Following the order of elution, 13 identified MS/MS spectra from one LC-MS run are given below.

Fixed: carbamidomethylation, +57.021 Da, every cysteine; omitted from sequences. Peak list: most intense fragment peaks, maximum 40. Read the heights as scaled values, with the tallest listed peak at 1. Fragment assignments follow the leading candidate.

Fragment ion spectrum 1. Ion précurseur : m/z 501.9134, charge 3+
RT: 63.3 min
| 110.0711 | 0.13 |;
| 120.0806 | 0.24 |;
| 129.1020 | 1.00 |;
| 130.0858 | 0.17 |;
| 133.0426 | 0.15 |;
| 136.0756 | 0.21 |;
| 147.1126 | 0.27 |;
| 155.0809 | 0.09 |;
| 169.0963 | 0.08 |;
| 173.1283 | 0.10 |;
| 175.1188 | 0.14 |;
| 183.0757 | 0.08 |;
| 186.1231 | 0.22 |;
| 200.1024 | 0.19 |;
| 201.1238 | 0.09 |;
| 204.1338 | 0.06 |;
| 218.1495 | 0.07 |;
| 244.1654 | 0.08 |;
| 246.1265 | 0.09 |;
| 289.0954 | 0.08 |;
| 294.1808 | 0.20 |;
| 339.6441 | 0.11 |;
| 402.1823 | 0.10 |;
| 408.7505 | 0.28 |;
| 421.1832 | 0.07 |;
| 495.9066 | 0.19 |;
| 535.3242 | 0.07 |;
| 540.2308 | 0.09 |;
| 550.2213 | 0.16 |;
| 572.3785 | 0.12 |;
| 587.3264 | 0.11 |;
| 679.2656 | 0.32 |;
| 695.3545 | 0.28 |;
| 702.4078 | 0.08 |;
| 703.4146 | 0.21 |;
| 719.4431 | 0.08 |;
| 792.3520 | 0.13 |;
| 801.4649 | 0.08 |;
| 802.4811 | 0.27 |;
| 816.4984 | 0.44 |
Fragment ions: 147.1126 -> y1 +K, 294.1808 -> y2 +F, 204.1338 -> y3++ +I, 535.3242 -> y4 +Q, 695.3545 -> y5 +C, 200.1024 -> b2 +QA, 129.1020 -> y1-H2O, 130.0858 -> y1-NH3, 183.0757 -> b2-NH3, 421.1832 -> b4-NH3, 550.2213 -> b5-NH3, 679.2656 -> b6-NH3, 339.6441 -> b6-H2O++, 792.3520 -> b7-NH3, 540.2308 -> b9-H2O++, 495.9066 -> precursor-H2O+++, 402.1823 -> ICQ internal, 110.0711 -> immonium H, 120.0806 -> immonium F, 133.0426 -> immonium C(cam)
Potential peptides: {"QATHEEICQIFK": 0.99}
Modifications: only the fixed ones

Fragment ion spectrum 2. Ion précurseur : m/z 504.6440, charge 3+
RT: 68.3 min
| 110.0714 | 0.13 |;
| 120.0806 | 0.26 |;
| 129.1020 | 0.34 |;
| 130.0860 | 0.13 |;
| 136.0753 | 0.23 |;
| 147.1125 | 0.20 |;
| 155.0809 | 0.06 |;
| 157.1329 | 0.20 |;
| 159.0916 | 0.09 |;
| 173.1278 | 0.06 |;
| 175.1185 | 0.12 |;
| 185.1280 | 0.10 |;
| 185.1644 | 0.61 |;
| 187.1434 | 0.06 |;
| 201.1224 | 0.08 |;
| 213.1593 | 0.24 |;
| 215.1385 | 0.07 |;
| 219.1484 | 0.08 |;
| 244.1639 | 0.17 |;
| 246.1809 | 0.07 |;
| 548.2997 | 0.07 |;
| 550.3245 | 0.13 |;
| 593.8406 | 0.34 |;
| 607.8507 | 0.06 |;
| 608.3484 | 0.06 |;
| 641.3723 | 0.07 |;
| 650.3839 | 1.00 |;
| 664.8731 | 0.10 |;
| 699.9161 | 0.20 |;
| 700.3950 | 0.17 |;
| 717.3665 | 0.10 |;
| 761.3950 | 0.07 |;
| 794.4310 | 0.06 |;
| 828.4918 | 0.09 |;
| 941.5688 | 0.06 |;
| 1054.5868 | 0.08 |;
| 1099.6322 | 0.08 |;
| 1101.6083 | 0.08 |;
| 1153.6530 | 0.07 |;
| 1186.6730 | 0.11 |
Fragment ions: 147.1125 -> y1 +K, 246.1809 -> y2 +V, 828.4918 -> y7, 941.5688 -> y8 +I, 1099.6322 -> y10 +GT, 550.3245 -> y10++, 1186.6730 -> y11 +S, 593.8406 -> y11++, 650.3839 -> y12++ +L, 699.9161 -> y13++ +V, 213.1593 -> b2 +IV, 129.1020 -> y1-H2O, 130.0860 -> y1-NH3, 215.1385 -> y4-NH3++, 641.3723 -> y12-H2O++, 185.1644 -> a2, 173.1278 -> LS-CO internal, 201.1224 -> LS internal
Potential peptides: {"IVLSGTIERPVTVK": 0.99}
Modifications: none

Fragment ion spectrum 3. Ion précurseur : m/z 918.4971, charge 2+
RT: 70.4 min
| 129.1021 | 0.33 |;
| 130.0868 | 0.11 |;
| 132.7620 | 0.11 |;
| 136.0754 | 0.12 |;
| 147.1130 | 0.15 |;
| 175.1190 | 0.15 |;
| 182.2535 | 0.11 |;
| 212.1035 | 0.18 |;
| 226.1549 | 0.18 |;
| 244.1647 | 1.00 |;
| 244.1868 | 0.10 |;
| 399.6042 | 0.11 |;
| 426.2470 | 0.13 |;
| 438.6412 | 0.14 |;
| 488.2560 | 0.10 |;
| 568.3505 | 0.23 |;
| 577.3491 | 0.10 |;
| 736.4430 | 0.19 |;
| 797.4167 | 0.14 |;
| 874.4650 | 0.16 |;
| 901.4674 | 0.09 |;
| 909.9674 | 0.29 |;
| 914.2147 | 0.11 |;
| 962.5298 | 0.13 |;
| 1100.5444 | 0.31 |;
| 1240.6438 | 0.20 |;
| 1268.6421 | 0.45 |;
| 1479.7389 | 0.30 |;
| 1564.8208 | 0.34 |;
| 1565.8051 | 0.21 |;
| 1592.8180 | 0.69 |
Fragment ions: 147.1130 -> y1 +K, 244.1647 -> y2 +P, 568.3505 -> y5 +PNL, 736.4430 -> y7 +PA, 962.5298 -> y9 +PE, 874.4650 -> b8, 1100.5444 -> b10 +PE, 1268.6421 -> b12 +PA, 1479.7389 -> b14 +PN, 1592.8180 -> b15 +L, 129.1021 -> y1-H2O, 130.0868 -> y1-NH3, 226.1549 -> y2-H2O, 1240.6438 -> a12, 1564.8208 -> a15, 909.9674 -> precursor-NH3++, 212.1035 -> PN internal
Potential peptides: {"NSGFAQLRPEPAPNLPK": 0.90}
Modifications: none

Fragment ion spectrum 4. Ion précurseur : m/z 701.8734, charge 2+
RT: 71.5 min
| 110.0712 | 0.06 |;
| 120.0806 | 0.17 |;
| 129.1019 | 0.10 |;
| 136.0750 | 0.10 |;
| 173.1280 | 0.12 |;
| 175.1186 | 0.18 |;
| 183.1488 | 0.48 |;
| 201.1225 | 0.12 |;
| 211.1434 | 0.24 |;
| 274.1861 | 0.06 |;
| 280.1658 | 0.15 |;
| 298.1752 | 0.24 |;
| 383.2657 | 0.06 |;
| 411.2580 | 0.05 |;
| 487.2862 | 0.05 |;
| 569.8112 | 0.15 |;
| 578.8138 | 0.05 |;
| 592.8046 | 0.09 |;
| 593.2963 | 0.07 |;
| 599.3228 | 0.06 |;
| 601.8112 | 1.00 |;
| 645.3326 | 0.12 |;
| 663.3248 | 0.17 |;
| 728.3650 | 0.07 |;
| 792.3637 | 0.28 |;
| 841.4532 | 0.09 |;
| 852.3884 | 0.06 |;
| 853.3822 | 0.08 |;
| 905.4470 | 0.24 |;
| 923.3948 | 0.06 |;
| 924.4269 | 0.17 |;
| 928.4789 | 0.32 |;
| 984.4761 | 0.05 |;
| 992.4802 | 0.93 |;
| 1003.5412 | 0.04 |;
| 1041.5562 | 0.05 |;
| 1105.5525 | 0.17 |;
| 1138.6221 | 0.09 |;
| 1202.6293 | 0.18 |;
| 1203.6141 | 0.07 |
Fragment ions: 175.1186 -> y1 +R, 274.1861 -> y2 +V, 663.3248 -> y5 +NM(+15.99)Q, 792.3637 -> y6 +E, 905.4470 -> y7 +L, 992.4802 -> y8 +S, 1105.5525 -> y9 +I, 601.8112 -> y10++ +P, 645.3326 -> y11++ +S, 201.1225 -> b2 +IS, 298.1752 -> b3 +P, 411.2580 -> b4 +I, 599.3228 -> y5-CH4SO, 728.3650 -> y6-CH4SO, 841.4532 -> y7-CH4SO, 928.4789 -> y8-CH4SO, 1138.6221 -> y10-CH4SO, 569.8112 -> y10-CH4SO++, 592.8046 -> y10-H2O++, 593.2963 -> y10-NH3++, 280.1658 -> b3-H2O, 984.4761 -> b9-NH3, 173.1280 -> a2, 383.2657 -> a4, 183.1488 -> PI-CO internal, 211.1434 -> PI internal
Potential peptides: {"ISPISLENM(+15.99)QVR": 0.99}
Modifications: oxidation on M9; Protein match: Fructose-1,6-bisphosphate aldolase (fba, A0A9E4U1K2)

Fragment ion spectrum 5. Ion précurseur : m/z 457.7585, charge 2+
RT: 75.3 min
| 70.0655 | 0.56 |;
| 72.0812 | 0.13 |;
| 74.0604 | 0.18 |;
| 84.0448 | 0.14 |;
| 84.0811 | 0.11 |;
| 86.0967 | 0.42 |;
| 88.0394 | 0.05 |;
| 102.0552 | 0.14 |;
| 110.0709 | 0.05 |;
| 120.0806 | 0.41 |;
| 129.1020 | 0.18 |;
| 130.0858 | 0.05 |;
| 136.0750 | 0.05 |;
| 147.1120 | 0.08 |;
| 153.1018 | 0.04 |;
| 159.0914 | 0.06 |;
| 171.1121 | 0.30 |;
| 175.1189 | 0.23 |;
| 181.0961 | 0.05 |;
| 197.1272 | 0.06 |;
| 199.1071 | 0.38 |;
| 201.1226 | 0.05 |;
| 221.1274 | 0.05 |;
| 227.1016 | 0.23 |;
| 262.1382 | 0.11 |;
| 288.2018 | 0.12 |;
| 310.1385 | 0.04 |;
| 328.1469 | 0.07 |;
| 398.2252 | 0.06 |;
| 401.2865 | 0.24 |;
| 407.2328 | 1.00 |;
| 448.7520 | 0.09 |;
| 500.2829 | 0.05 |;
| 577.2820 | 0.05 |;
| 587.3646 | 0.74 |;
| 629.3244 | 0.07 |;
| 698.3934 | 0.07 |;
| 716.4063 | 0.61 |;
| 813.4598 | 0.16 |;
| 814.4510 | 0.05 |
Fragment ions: 175.1189 -> y1 +R, 288.2018 -> y2 +I, 401.2865 -> y3 +I, 587.3646 -> y4 +W, 716.4063 -> y5 +E, 813.4598 -> y6 +P, 407.2328 -> y6++, 199.1071 -> b2 +TP, 328.1469 -> b3 +E, 698.3934 -> y5-H2O, 398.2252 -> y6-H2O++, 181.0961 -> b2-H2O, 310.1385 -> b3-H2O, 74.0604 -> a1, 171.1121 -> a2, 448.7520 -> precursor-H2O++, 227.1016 -> PE internal, 70.0655 -> immonium P, 84.0448 -> immonium E-H2O, 86.0967 -> immonium L/I, 102.0552 -> immonium E, 159.0914 -> immonium W
Potential peptides: {"TPEWIIR": 0.99}
Modifications: none; Protein match: Rhodanese-like domain-containing protein (JAZ07_17180, A0A9E4T6L9)

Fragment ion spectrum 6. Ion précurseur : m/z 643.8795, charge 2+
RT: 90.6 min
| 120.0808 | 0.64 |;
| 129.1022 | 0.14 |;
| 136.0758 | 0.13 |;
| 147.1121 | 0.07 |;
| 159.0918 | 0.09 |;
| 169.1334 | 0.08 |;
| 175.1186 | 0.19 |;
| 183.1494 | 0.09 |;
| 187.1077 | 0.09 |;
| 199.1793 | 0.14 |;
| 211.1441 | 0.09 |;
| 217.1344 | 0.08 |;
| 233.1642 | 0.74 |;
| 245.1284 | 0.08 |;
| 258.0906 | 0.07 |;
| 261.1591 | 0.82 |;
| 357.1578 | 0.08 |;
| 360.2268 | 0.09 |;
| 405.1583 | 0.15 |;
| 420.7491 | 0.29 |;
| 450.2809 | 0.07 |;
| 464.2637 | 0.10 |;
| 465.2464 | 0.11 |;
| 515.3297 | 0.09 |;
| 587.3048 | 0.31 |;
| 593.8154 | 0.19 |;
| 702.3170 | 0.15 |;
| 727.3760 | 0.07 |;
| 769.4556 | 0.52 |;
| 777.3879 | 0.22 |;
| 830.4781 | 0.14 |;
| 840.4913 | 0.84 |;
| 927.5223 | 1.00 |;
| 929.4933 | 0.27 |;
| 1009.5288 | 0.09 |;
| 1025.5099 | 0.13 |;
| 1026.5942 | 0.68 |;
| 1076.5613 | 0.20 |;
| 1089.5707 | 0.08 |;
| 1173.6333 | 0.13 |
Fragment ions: 175.1186 -> y1 +R, 515.3297 -> y4 +QVI, 840.4913 -> y7 +PVE, 420.7491 -> y7++, 927.5223 -> y8 +S, 464.2637 -> y8++, 1026.5942 -> y9 +V, 261.1591 -> b2 +IF, 360.2268 -> b3 +V, 233.1642 -> a2, 187.1077 -> VS internal, 120.0808 -> immonium F
Potential peptides: {"IFVSPVEQVIR": 0.99}
Modifications: none; Protein match: P-II family nitrogen regulator (JAZ07_07440, A0A9E4P408)

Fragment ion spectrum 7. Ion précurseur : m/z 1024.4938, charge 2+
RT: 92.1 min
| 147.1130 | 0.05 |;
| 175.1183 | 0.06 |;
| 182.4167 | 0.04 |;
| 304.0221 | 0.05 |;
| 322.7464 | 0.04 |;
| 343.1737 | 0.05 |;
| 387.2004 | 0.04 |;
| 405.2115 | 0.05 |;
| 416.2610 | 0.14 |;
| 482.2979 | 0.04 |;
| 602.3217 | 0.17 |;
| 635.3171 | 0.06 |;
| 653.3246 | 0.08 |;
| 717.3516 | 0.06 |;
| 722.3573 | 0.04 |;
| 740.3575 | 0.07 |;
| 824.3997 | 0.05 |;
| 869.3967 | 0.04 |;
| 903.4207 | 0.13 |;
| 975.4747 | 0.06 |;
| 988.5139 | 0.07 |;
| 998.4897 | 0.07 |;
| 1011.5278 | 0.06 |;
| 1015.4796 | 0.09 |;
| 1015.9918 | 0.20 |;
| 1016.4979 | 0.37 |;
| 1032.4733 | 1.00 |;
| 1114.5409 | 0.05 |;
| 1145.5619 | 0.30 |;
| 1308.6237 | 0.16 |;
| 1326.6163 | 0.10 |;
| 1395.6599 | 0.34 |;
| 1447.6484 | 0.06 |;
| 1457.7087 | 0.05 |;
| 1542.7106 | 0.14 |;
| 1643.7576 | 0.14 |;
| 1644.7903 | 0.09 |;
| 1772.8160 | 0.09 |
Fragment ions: 175.1183 -> y1 +R, 416.2610 -> y3 +QI, 602.3217 -> y5 +AD, 717.3516 -> y6 +D, 1032.4733 -> y9 +PSM, 1145.5619 -> y10 +L, 1308.6237 -> y11 +Y, 1395.6599 -> y12 +S, 1542.7106 -> y13 +F, 1643.7576 -> y14 +T, 1772.8160 -> y15 +E, 405.2115 -> b3 +KFE, 653.3246 -> b5 +TF, 740.3575 -> b6 +S, 903.4207 -> b7 +Y, 1016.4979 -> b8 +L, 387.2004 -> b3-H2O, 635.3171 -> b5-H2O, 722.3573 -> b6-H2O, 998.4897 -> b8-H2O, 988.5139 -> a8, 1015.4796 -> precursor-H2O++, 1015.9918 -> precursor-NH3++
Potential peptides: {"KFETFSYLPSMDADQIR": 0.99}
Modifications: none; Protein match: Ribulose bisphosphate carboxylase small subunit (cbbS, A0A9E4N538)

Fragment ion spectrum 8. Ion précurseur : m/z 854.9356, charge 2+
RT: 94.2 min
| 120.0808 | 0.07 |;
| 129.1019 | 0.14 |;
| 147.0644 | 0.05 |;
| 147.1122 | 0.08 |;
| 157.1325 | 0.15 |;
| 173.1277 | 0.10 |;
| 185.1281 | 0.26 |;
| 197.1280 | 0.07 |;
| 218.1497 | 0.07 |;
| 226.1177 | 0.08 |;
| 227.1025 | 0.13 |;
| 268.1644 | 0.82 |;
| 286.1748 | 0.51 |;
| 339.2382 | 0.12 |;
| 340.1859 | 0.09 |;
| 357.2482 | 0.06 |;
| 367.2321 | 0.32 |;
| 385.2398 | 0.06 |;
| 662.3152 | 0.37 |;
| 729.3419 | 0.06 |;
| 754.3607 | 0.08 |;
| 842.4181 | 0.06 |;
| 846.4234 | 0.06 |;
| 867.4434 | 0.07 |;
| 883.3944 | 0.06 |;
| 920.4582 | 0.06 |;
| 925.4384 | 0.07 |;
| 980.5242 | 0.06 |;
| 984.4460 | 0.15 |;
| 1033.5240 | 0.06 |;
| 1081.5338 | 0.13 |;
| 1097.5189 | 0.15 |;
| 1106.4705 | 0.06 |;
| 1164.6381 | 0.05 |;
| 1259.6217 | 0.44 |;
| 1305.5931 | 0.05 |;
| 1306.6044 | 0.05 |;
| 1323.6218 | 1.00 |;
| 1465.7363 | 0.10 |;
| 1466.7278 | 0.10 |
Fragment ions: 147.1122 -> y1 +K, 754.3607 -> y6, 867.4434 -> y7 +I, 980.5242 -> y8 +I, 1164.6381 -> y10 +AL, 1465.7363 -> y13 +GED, 729.3419 -> b7, 842.4181 -> b8 +I, 129.1019 -> y1-H2O, 226.1177 -> b2-H2O, 227.1025 -> b2-NH3, 846.4234 -> precursor-NH3++, 1466.7278 -> y13 isotope
Potential peptides: {"DKGEDALIIYDDLTK": 0.90}
Modifications: none; Protein match: ATP synthase subunit alpha (atpA, A0A944MBF0)
Another precursor seems to contribute: ALTVPELTQQM(+15.99)FDAK, 2+, precursor 854.43. Ions: 185.1281 -> b2, 218.1497 -> y2, 286.1748 -> b3, 385.2398 -> b4, 883.3944 -> y7, 984.4460 -> y8, 1097.5189 -> y9, 1323.6218 -> y11

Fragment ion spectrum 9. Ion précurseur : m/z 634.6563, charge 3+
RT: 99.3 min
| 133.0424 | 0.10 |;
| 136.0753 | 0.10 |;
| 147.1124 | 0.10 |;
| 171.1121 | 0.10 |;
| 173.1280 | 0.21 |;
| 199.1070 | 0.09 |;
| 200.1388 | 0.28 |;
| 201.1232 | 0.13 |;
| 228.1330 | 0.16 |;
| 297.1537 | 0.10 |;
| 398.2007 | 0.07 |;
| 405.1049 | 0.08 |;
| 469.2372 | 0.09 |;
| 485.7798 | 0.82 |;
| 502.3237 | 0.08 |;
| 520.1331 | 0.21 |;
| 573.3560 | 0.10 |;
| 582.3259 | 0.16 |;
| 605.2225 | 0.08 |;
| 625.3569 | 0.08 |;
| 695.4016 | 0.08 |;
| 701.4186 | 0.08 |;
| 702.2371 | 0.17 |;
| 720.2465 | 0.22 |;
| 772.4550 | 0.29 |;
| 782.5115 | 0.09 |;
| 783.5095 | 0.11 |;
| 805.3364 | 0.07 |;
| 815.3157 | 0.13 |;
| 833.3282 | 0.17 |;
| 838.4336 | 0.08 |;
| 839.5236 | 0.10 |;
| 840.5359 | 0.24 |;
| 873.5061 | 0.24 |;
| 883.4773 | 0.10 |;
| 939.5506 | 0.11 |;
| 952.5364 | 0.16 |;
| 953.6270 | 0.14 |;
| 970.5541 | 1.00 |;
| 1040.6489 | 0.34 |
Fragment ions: 147.1124 -> y1 +K, 502.3237 -> y4 +LIE, 573.3560 -> y5 +A, 701.4186 -> y6 +Q, 772.4550 -> y7 +A, 873.5061 -> y8 +T, 970.5541 -> y9 +P, 485.7798 -> y9++, 201.1232 -> b2 +SL, 605.2225 -> b5 +CED, 720.2465 -> b6 +D, 833.3282 -> b7 +L, 952.5364 -> y9-H2O, 702.2371 -> b6-H2O, 815.3157 -> b7-H2O, 173.1280 -> a2, 805.3364 -> a7, 171.1121 -> PT-CO internal, 199.1070 -> PT internal, 398.2007 -> PTAQ internal, 405.1049 -> CED internal, 469.2372 -> PTAQA internal, 520.1331 -> CEDD internal, 582.3259 -> PTAQAL internal, 133.0424 -> immonium C(cam)
Potential peptides: {"SLCEDDLVPTAQALIEK": 0.99}
Modifications: only the fixed ones; Protein match: Phosphoglycerate kinase (pgk, A0A9E4NN98)

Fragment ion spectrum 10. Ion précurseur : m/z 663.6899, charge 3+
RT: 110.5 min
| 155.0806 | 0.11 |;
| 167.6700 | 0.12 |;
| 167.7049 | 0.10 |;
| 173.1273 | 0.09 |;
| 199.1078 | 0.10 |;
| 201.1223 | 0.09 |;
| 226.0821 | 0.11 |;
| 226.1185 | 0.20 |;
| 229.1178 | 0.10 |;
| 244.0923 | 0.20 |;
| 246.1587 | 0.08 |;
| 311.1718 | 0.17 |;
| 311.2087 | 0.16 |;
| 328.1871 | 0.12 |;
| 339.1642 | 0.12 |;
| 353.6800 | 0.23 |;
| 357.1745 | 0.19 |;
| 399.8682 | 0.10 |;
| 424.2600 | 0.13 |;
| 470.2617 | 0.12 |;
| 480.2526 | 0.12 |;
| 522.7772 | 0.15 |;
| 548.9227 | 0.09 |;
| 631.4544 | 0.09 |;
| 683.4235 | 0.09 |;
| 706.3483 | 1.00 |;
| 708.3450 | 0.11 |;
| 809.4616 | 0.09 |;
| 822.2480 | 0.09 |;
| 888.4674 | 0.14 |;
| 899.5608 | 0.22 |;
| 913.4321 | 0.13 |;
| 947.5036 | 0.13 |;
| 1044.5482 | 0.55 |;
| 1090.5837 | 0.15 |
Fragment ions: 480.2526 -> y4, 706.3483 -> y6 +PE, 353.6800 -> y6++, 947.5036 -> y9 +GAL, 1044.5482 -> y10 +P, 522.7772 -> y10++, 244.0923 -> b2 +EN, 357.1745 -> b3 +I, 470.2617 -> b4 +I, 226.0821 -> b2-H2O, 339.1642 -> b3-H2O, 155.0806 -> PG internal, 226.1185 -> QP internal
Potential peptides: {"ENIIIFSQPGALPESAFR": 0.90}
Modifications: none; Protein match: Thioredoxin (trxA, A0A9E4U0I4)

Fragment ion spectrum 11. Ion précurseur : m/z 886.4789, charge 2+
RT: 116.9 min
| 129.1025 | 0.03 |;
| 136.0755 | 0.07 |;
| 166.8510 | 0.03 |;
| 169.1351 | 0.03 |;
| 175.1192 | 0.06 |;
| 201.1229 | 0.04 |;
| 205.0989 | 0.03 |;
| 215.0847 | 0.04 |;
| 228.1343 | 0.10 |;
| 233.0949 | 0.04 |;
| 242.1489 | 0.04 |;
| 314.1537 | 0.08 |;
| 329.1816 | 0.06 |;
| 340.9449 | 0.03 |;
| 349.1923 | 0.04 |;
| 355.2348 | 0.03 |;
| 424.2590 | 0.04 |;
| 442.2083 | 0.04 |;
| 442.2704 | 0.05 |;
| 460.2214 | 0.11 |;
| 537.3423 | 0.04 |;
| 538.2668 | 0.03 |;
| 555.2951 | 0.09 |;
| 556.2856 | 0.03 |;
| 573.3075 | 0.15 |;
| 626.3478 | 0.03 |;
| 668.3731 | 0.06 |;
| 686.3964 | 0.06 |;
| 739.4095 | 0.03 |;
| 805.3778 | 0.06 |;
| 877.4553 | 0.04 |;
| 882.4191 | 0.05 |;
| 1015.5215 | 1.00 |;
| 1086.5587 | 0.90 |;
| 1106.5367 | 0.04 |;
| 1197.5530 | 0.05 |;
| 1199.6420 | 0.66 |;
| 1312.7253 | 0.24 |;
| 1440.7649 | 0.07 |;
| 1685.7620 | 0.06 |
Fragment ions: 175.1192 -> y1 +R, 805.3778 -> y7, 1015.5215 -> y9 +PI, 1086.5587 -> y10 +A, 1199.6420 -> y11 +I, 1312.7253 -> y12 +L, 233.0949 -> b2 +MT, 460.2214 -> b4 +VQ, 573.3075 -> b5 +L, 215.0847 -> b2-H2O, 314.1537 -> b3-H2O, 442.2083 -> b4-H2O, 555.2951 -> b5-H2O, 668.3731 -> b6-H2O, 739.4095 -> b7-H2O, 205.0989 -> a2, 201.1229 -> TV internal, 228.1343 -> VQ internal, 242.1489 -> QL internal, 329.1816 -> TVQ internal, 355.2348 -> QLI internal
Potential peptides: {"MTVQLIAPIAMEEGLR": 0.99}
Modifications: none; Protein match: Elongation factor Tu (tuf, A0A9E4KC81)

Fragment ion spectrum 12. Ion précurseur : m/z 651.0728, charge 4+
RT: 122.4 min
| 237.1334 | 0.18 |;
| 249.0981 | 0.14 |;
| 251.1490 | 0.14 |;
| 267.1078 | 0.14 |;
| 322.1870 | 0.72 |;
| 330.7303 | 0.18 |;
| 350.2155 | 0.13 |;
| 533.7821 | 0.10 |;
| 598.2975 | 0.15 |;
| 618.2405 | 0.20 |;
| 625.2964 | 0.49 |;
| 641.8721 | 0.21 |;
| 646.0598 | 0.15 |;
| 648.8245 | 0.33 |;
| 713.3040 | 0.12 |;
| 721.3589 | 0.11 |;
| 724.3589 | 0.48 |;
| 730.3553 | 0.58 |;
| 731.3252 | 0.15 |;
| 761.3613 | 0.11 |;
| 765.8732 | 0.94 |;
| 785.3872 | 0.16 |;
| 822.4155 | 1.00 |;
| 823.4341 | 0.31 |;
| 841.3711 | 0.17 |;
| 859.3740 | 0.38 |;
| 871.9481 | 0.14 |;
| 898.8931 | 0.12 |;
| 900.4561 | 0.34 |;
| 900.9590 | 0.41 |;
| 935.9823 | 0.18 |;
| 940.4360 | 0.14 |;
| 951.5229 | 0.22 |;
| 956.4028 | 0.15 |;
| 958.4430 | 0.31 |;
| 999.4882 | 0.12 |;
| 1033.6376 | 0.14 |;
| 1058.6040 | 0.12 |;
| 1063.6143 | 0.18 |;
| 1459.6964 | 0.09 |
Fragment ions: 322.1870 -> y2 +FR, 625.2964 -> y5 +STD, 724.3589 -> y6 +V, 823.4341 -> y7 +V, 951.5229 -> y8 +K, 533.7821 -> y9++ +D, 598.2975 -> y10++ +E, 648.8245 -> y11++ +T, 1459.6964 -> y12 +Y, 730.3553 -> y12++, 765.8732 -> y13++ +A, 822.4155 -> y14++ +L, 871.9481 -> y15++ +V, 900.4561 -> y16++ +G, 935.9823 -> y17++ +A, 618.2405 -> b7, 731.3252 -> b8 +L, 859.3740 -> b10 +AG, 958.4430 -> b11 +V, 721.3589 -> y12-H2O++, 713.3040 -> b8-H2O, 841.3711 -> b10-H2O, 940.4360 -> b11-H2O, 900.9590 -> y16++ isotope
Potential peptides: {"AASESGDLAGVLAYTEDKVVSTDFR": 0.99}
Modifications: none; Protein match: Glyceraldehyde-3-phosphate dehydrogenase (gap, A0A9E4N6D2)

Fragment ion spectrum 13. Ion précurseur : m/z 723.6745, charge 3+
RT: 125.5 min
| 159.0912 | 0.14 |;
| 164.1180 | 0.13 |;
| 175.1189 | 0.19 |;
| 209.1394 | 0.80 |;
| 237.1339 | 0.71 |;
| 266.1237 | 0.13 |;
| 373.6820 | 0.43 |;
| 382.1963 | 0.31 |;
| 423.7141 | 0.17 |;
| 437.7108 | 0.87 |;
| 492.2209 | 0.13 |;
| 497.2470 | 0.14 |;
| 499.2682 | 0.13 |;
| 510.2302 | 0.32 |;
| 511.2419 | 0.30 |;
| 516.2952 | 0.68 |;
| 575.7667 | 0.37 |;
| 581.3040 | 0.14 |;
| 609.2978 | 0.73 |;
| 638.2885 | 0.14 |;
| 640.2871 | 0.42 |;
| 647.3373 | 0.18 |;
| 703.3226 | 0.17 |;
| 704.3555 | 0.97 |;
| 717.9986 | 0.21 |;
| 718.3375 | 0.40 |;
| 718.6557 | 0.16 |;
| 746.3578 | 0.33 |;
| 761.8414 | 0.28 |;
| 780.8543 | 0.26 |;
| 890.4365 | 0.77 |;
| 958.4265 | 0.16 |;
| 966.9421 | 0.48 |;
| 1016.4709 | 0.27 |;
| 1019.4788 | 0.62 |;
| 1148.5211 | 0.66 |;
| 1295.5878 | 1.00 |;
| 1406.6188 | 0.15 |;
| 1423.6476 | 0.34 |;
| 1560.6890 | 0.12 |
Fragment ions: 175.1189 -> y1 +R, 516.2952 -> y4 +PIM, 647.3373 -> y5 +M, 704.3555 -> y6 +G, 890.4365 -> y7 +W, 1019.4788 -> y8 +E, 1148.5211 -> y9 +E, 1295.5878 -> y10 +F, 1423.6476 -> y11 +Q, 780.8543 -> y12++ +H, 966.9421 -> y16++, 1016.4709 -> y17++ +V, 237.1339 -> b2 +HV, 510.2302 -> b5 +DSA, 609.2978 -> b6 +V, 746.3578 -> b7 +H, 373.6820 -> b7++, 437.7108 -> b8++ +Q, 511.2419 -> b9++ +F, 575.7667 -> b10++ +E, 640.2871 -> b11++ +E, 761.8414 -> b13++ +WG, 499.2682 -> y4-NH3, 1406.6188 -> y11-NH3, 703.3226 -> y11-H2O++, 958.4265 -> y16-NH3++, 492.2209 -> b5-H2O, 209.1394 -> a2, 581.3040 -> a6, 717.9986 -> precursor-NH3+++, 266.1237 -> HQ internal, 159.0912 -> immonium W, 718.3375 -> precursor-NH3+++ isotope
Potential peptides: {"HVDSAVHQFEEWGMPIMR": 0.99}
Modifications: none; Protein match: Adenylyl-sulfate reductase subunit alpha (aprA, A0A9E4N5I0)

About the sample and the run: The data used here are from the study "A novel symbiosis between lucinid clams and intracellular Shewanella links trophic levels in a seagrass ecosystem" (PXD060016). Metaproteomic study of gill tissue from the lucinid clam Loripes orbiculatus collected in intertidal seagrass meadows at two sites, characterising the sulfur-oxidizing symbiont and a novel intracellular Shewanella symbiont. Twenty specimens (10 per site) were analysed. Conditions of this sample: organism: Loripes orbiculatus with symbionts (Candidatus Thiodiazotropha taylori, Shewanella sp.); material: gill tissue; setting: intertidal seagrass sediment. Protease for the digest: trypsin. The spectra come from Q Exactive HF, and fragmentation was by HCD.